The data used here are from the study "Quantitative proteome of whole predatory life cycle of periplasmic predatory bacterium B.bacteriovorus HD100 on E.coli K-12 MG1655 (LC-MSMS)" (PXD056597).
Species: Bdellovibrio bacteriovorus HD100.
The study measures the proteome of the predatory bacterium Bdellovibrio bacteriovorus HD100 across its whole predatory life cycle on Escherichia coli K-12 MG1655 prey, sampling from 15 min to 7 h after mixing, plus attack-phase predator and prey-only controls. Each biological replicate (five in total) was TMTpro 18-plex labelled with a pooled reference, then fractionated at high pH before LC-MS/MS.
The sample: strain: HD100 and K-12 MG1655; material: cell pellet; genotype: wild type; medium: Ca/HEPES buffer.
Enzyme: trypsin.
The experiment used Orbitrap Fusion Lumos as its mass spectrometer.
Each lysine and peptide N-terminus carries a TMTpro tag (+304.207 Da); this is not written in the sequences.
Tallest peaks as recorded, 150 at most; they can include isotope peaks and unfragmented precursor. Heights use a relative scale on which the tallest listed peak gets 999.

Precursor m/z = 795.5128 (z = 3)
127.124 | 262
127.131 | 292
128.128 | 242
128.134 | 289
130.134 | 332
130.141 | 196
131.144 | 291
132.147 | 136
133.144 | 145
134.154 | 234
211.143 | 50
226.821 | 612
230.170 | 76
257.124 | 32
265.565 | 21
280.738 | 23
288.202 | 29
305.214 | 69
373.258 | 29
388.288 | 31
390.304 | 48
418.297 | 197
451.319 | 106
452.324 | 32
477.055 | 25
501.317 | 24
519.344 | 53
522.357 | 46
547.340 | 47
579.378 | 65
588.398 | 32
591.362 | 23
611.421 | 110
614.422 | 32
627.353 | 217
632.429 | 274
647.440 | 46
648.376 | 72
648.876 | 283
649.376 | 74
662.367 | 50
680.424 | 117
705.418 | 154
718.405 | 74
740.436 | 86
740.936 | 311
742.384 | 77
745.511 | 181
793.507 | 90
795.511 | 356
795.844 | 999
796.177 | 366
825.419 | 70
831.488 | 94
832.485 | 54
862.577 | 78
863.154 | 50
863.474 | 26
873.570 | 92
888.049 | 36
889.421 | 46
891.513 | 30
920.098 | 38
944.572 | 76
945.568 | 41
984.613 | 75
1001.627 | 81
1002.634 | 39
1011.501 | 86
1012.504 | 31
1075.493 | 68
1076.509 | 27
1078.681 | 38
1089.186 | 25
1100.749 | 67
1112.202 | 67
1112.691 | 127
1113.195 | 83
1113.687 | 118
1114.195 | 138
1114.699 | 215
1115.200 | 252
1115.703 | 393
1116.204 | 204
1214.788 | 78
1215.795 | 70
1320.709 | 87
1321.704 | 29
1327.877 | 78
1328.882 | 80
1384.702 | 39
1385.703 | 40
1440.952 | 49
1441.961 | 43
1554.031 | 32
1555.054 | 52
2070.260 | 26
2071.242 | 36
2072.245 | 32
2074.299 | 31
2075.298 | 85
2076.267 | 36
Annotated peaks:
  127.12 reporter ion
  127.13 reporter ion
  128.13 reporter ion
  128.13 reporter ion
  130.13 reporter ion
  130.14 reporter ion
  131.14 reporter ion
  132.15 reporter ion
  133.14 reporter ion
  134.15 reporter ion
  288.20 y2
  305.21 whole tag
  390.30 a1
  418.30 b1
  519.34 a2
  547.34 b2
  611.42 y5
  718.41 b4
  795.51 parent(3+)
  831.49 b5
  832.49 b5 13C
  862.58 y13(2+)
  944.57 b6
  945.57 b6 13C
  1100.75 y7
  1214.79 y8
  1215.80 y8 13C
  1327.88 y9
  1328.88 y9 13C
  1440.95 y10
  1441.96 y10 13C
  1554.03 y11
Call: IENGLLLLNGKPLLIR, high
Modifications: only the fixed ones
Elemental formula: C98[13C]14H196N24[15N]4O27
Calculated monoisotopic mass: 2383.5176 Da
Share of listed intensity explained: 36%
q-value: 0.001
From protein: Beta-galactosidase (lacZ, P00722)
Position in protein: 338-353
Species: Escherichia coli
Order not fixed by the main ion series: G10-K11, P12-L14, I15-R16